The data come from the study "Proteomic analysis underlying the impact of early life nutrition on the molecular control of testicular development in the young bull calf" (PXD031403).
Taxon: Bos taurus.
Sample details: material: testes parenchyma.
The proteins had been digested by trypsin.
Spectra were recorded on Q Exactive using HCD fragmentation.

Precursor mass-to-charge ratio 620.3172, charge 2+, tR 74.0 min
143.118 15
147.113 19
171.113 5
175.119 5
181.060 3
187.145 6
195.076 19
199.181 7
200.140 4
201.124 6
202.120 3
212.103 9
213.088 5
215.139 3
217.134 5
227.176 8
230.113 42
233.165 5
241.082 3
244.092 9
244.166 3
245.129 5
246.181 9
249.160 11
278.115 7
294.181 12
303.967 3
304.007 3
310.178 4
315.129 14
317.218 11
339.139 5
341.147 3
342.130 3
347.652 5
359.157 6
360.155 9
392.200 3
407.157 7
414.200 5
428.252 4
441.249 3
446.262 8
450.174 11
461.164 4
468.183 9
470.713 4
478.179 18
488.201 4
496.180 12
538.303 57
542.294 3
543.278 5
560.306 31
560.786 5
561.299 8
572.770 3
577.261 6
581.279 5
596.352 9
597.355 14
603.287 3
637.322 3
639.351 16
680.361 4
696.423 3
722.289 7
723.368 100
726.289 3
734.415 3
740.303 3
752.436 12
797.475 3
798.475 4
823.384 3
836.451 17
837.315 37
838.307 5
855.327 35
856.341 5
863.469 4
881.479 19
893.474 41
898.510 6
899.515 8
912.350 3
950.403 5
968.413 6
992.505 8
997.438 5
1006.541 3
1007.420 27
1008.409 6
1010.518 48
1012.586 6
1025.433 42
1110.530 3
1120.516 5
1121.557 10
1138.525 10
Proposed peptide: TQEELTPFFK (confident, 99%)
Modified residues: none
Formula: C58H86N12O18
Monoisotopic mass: 1238.6183 Da
Share of listed intensity explained: 27%
Bonds covered: 8 of 9
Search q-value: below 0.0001
From protein: Apolipoprotein A-II (APOA2, P81644)
Residues: 68-77
Taxon: Bos taurus
Neutral mass: 1238.620 Da
Explained peaks: y1 at 147.113; a2 at 202.120; b2-H2O at 212.103; b2-NH3 at 213.088; b2 at 230.113; y2 at 294.181; b3-H2O at 341.147; b3-NH3 at 342.130; b3 at 359.157; PFF internal at 392.200; y3 at 441.249; b4 at 488.201; y4 at 538.303; y9-H2O 2+ at 560.786; y5 at 639.351; y6-H2O at 734.415; y6 at 752.436; y7-H2O at 863.469; y7 at 881.479; y8-H2O at 992.505; y8 at 1010.518; y9-NH3 at 1121.557
Apparently also in the isolation window: EDNHPFDLGLYNEAVK (3+, m/z 620.96): y2 at 246.181; y3 at 317.218; y4 at 446.262; b4 at 496.180; y5 at 560.306; y6 at 723.368; b6 at 740.303; y7 at 836.451; b7 at 855.327; y8 at 893.474; b8 at 968.413; b9 at 1025.433; b10 at 1138.525